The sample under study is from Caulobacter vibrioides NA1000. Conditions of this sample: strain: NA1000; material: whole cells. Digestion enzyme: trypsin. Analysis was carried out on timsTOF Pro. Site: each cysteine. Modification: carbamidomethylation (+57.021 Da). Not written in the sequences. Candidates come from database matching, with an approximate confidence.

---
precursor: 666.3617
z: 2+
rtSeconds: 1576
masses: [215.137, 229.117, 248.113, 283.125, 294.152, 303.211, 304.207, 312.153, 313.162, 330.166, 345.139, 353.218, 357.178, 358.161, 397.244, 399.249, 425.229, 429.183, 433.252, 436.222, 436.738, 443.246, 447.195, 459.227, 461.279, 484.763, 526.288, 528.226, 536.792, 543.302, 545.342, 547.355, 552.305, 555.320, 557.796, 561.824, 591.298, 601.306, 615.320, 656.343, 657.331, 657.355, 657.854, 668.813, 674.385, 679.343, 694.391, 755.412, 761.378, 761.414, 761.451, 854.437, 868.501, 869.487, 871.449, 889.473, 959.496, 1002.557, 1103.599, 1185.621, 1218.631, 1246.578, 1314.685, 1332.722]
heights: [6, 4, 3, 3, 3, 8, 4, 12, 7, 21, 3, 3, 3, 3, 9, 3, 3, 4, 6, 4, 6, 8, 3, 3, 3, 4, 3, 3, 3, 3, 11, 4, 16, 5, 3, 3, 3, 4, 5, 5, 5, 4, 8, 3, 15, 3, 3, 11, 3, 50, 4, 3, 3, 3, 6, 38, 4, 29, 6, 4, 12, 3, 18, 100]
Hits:
* LDTLQSEIERK, 99%
Modified residues: none
Chemical formula: C56H98N16O21
Precursor mass error: -0.3 ppm
Matched intensity: 49%
Bond coverage: 9 of 10
Observed mass: 1330.709 Da
Peak labels: 761.414 y6; 889.473 y7; 1002.557 y8; 330.166 b3; 552.305 y9++; 674.385 y5; 312.153 b3-H2O; 1218.631 y10; 545.342 y4; 303.211 y2; 443.246 b4; 657.854 precursor-NH3++; 871.449 y7-H2O; 215.137 int TL; 1103.599 y9; 601.306 y10-NH3++; 1185.621 b10; 229.117 b2; 657.355 precursor-H2O++; 345.139 int QSE; 543.302 y9-H2O++